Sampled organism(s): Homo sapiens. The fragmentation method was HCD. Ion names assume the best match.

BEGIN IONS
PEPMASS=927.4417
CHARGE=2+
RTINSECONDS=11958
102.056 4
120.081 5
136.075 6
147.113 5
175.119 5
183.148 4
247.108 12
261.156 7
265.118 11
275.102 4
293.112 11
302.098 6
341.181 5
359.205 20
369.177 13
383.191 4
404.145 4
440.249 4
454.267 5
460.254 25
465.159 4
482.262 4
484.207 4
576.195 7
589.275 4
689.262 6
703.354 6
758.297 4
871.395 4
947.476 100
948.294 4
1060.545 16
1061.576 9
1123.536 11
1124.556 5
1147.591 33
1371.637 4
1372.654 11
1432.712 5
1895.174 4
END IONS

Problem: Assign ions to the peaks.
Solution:
mz,ion
175.12,y1
359.21,y3
460.25,y4
703.35,y6
947.48,y8
1060.55,y9
1147.59,y10
1432.71,y13
293.11,b2
275.10,b2-H2O
404.15,b3-H2O
576.20,b5-H2O
102.06,a1
265.12,a2
302.10,int(EDG)
465.16,int(YEDG)
589.28,int(PFGWT)
120.08,immonium F
136.08,immonium Y

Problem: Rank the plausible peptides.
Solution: EYEDGLSLPFGWTPSR
Match probability: 0.99

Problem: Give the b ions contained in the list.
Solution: b2.

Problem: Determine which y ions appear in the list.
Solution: y1, y3, y4, y6, y8, y9, y10 and y13.

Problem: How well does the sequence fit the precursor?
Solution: That is an error of +3.1 ppm, since the calculated m/z is 927.4389.

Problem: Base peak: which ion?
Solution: The signal at m/z 947.476 corresponds to y8, namely the last 8 residues (PFGWTPSR), charge 1+.